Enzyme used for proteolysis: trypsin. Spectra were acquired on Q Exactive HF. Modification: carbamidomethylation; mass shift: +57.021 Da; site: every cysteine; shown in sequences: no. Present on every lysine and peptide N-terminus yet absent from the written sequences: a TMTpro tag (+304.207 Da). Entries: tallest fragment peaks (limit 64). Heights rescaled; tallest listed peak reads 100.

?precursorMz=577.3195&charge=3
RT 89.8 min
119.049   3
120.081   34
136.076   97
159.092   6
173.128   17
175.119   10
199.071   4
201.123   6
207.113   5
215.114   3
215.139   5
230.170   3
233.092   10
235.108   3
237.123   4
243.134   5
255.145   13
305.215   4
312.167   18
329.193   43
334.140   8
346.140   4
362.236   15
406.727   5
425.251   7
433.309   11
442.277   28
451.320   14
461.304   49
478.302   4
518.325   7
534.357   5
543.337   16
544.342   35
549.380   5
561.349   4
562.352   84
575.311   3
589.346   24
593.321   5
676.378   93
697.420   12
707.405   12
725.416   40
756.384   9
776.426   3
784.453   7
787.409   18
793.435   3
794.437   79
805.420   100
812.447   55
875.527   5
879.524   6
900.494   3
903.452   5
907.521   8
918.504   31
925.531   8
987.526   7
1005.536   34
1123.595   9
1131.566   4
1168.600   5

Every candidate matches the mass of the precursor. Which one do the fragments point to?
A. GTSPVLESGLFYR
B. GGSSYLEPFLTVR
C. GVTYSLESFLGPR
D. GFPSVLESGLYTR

GVTYSLESFLGPR, choice C.

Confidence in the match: 99%
Interpreted peaks: 805.420 is y7; 136.076 is Imm-Y; 676.378 is y6; 562.352 is b3; 794.437 is b5-H2O; 812.447 is b5; 461.304 is b2; 329.193 is y3; 725.416 is b4; 544.342 is b3-H2O; 120.081 is Imm-F; 1005.536 is y9; 918.504 is y8; 442.277 is y4; 589.346 is y5; 312.167 is y3-NH3; 787.409 is y7-H2O; 173.128 is internal VT-CO; 362.236 is b1; 255.145 is y2-NH3; 697.420 is a4; 707.405 is b4-H2O; 433.309 is a2; 175.119 is y1; 1123.595 is b8-H2O; 925.531 is b6; 907.521 is b6-H2O; 987.526 is y9-H2O; 425.251 is y4-NH3; 784.453 is a5; 201.123 is internal VT; 243.134 is internal LE; 534.357 is a3; 1168.600 is y10; 207.113 is internal SF-CO; 215.139 is internal LE-CO; 305.215 is intact tag; 235.108 is internal SF; 900.494 is y8-H2O